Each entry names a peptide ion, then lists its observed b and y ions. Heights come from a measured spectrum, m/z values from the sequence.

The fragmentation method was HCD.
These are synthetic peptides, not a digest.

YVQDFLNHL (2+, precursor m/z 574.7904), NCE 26
263.139	39	b2
269.161	11	y2
322.182	2	y5^2
383.204	18	y3
391.198	10	b3
443.725	20	y7^2
493.259	9	y8^2
496.288	13	y4
506.225	5	b4
509.243	2	b8^2
643.356	20	y5
653.293	3	b5
758.383	45	y6
886.442	100	y7
985.510	14	y8

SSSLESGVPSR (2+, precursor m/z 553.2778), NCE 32
175.071	11	b2
175.119	6	y1
262.103	12	b3
262.151	2	y2
359.204	66	y3
366.188	1	y7^2
375.187	4	b4
422.730	1	y8^2
458.272	8	y4
466.246	1	y9^2
504.230	3	b5
509.762	1	y10^2
515.294	39	y5
591.262	1	b6
602.326	100	y6
648.284	1	b7
731.368	81	y7
747.352	1	b8
844.452	16	y8
931.484	15	y9
1018.516	1	y10

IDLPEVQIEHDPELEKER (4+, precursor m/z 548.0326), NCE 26
175.119	1	y1
229.118	19	b2
304.162	1	y2
337.695	1	y5^2
342.202	4	b3
432.257	1	y3
439.255	1	b4
450.743	13	y7^2
465.569	1	y11^3
508.255	2	y12^3
508.256	2	y8^2
541.278	2	y13^3
561.299	1	y4
568.298	1	b5
576.786	3	y9^2
584.292	3	y14^3
616.643	100	y15^3
641.307	3	y10^2
645.322	1	b11^2
654.337	21	y16^3
667.366	1	b6
674.383	1	y5
692.680	4	y17^3
697.849	3	y11^2
761.878	4	y12^2
803.426	1	y6
811.413	7	y13^2
875.934	4	y14^2
900.479	5	y7
924.460	10	y15^2
1015.505	1	y8
1281.607	1	y10

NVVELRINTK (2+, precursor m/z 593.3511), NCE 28
147.113	11	y1
214.119	43	b2
248.160	9	y2
313.187	11	b3
362.203	4	y3
437.261	2	y7^2
442.230	4	b4
475.287	3	y4
486.795	33	y8^2
536.330	11	y9^2
631.389	6	y5
711.415	2	b6
744.473	17	y6
824.499	4	b7
873.515	49	y7
938.542	9	b8
972.584	100	y8
1039.589	7	b9

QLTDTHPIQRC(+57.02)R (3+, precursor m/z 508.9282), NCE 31
175.119	5	y1
242.150	4	b2
310.158	1	y4^2
335.150	1	y2
343.198	1	b3
366.700	1	y5^2
415.227	56	y6^2
483.756	22	y7^2
491.251	5	y3
534.280	56	y8^2
591.793	28	y9^2
619.309	1	y4
642.317	100	y10^2
675.833	2	b11^2
698.859	12	y11^2
732.393	1	y5
829.446	2	y6

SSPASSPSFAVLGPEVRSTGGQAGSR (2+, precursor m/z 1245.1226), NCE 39
175.071	12	b2
175.119	100	y1
262.151	15	y2
272.124	28	b3
319.172	25	y3
343.161	90	b4
390.210	24	y4
430.193	10	b5
517.225	7	b6
575.290	13	y6
614.278	7	b7
632.311	38	y7
651.331	15	y13^2
679.842	35	y14^2
733.359	32	y8
736.384	21	y15^2
785.918	18	y16^2
820.391	66	y9
894.971	16	y18^2
938.487	7	y19^2
987.014	62	y20^2
1018.484	9	b11
1030.530	25	y21^2
1074.046	10	y22^2
1075.560	31	y11
1158.091	32	y24^2
1188.589	7	b13
1201.607	11	y25^2
1285.642	30	b14
1358.677	11	y14

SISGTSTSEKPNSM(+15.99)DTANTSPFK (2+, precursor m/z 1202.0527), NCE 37
147.113	22	y1
201.123	24	b2
288.155	6	b3
294.181	27	y2
345.177	4	b4
391.234	100	y3
446.225	11	b5
478.266	37	y4
579.314	15	y5
693.357	18	y6
764.394	19	y7
865.441	23	y8
980.468	9	y9
1075.527	5	b11
1127.504	6	y10
1425.631	18	y13

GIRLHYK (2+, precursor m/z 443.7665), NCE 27
147.113	49	y1
289.182	17	b5^2
310.176	42	y2
327.214	7	b3
370.714	20	b6^2
440.298	4	b4
560.319	4	y4
577.357	100	b5
716.420	4	y5
740.420	42	b6

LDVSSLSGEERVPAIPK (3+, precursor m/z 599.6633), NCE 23
147.113	1	y1
229.118	32	b2
244.166	11	y2
328.187	11	b3
415.219	4	b4
455.279	1	y8^2
502.251	2	b5
519.801	1	y9^2
525.340	1	y5
548.311	6	y10^2
591.828	18	y11^2
615.335	1	b6
648.370	16	y12^2
691.886	43	y13^2
702.367	1	b7
720.870	1	b14^2
735.402	100	y14^2
777.412	1	b15^2
784.936	84	y15^2
842.449	37	y16^2
1440.733	1	b14

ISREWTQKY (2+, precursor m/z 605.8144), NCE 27
182.081	19	y1
201.123	5	b2
310.176	35	y2
357.224	3	b3
438.235	4	y3
486.267	7	b4
515.277	14	b8^2
539.282	5	y4
549.272	6	y8^2
672.346	19	b5
773.394	36	b6
901.453	100	b7
1029.548	7	b8